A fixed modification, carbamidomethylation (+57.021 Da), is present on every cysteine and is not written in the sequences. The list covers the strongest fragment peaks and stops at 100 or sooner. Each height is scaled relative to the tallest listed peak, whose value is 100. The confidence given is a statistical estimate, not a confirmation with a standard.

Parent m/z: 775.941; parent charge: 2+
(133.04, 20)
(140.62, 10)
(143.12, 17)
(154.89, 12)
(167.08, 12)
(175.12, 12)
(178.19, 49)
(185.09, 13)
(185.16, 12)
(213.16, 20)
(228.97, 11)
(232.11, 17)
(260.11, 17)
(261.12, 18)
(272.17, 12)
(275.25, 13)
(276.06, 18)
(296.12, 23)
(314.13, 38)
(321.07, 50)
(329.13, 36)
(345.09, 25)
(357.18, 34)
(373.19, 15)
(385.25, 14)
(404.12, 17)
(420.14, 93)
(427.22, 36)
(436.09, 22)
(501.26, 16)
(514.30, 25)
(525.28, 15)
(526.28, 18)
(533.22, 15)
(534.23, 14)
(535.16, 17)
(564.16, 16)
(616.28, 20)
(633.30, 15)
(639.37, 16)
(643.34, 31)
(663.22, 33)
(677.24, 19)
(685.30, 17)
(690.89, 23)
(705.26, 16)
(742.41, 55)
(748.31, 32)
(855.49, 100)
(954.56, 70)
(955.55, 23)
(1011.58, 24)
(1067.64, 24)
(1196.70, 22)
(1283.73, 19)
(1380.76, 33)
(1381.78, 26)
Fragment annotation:
143.12 a2+
175.12 y1+
272.17 y2+
296.12 internal PSE-H2O
314.13 internal PSE
385.25 y3+
427.22 internal PSEL
514.30 y4+
639.37 internal PSELVL
643.34 y5+
690.89 y12++
742.41 y6+
855.49 y7+
954.56 y8+
1067.64 y9+
1196.70 y10+
1283.73 y11+
1380.76 y12+
Likeliest peptide: AVPSELVLVEEIPR
Estimated probability: 99%
Modified residues: none
Monoisotopic mass: 1549.8716 Da
Explained intensity: 40%
Protein match: Malonate--CoA ligase ACSF3, mitochondrial (ACSF3, Q4G176)
Location: 545-558
Precursor neutral mass: 1549.867 Da
Termini: one end was not made by the enzyme

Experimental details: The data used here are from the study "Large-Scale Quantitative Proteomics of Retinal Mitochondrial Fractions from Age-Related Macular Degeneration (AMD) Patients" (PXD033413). organism=Homo sapiens. RPE pellets freeze/thawed, differential centrifugation to organelle-enriched fraction; surfactant cocktail extraction, precipitation, on-pellet tryptic digestion; nano-LC (65 cm C18, 180 min) Orbitrap Fusion Lumos DDA, HCD, 240k MS1 (IonStar label-free). Sample details: material: retinal pigment epithelium, organelle-enriched fraction; clinical group: no AMD (Minnesota Grading System stage 1). Cleaved with trypsin. Note that the instrument was Orbitrap Fusion Lumos.